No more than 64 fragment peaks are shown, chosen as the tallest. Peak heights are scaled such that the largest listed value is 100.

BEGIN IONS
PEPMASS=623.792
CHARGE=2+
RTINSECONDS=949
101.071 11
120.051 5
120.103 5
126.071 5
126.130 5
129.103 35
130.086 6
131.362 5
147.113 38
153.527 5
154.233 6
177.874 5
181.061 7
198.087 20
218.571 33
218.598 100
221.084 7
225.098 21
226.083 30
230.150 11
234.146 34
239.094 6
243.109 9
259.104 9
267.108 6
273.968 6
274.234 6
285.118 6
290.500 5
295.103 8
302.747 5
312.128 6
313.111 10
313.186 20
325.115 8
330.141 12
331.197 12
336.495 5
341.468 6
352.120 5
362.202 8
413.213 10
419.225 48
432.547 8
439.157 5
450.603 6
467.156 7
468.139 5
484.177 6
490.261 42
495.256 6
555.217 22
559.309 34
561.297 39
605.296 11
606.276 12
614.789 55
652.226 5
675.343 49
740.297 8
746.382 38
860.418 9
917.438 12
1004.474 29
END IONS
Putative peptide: QNSGNANAAGGASK
Certainty: 99%
Modifications: none | Theoretical neutral mass: 1245.5698 Da | Backbone bonds with an ion: 11 of 13 | Protein: Fragile X messenger ribonucleoprotein 1 homolog (Fmr1, Q9NFU0) | Residues: 601-614 | Taxon: Drosophila melanogaster | Order not shown by the fragments: Q1-N2, G11-A12
Fragment annotation: 101.07 = a1 | 129.10 = y1-H2O | 130.09 = y1-NH3 | 147.11 = y1 | 225.10 = b2-H2O | 226.08 = b2-NH3 | 234.15 = y2 | 243.11 = b2 | 259.10 = int NSG | 312.13 = b3-H2O | 313.11 = b3-NH3 | 330.14 = b3 | 362.20 = y4 | 419.23 = y5 | 484.18 = b5-NH3 | 490.26 = y6 | 555.22 = b6-NH3 | 561.30 = y7 | 614.79 = precursor-H2O++ | 675.34 = y8 | 740.30 = b8-NH3 | 746.38 = y9 | 860.42 = y10 | 917.44 = y11 | 1004.47 = y12

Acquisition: The sample is from Drosophila melanogaster. Sample conditions: material: flight muscle. Proteins were digested with trypsin. Mass spectrometer Q Exactive HF, fragmentation HCD.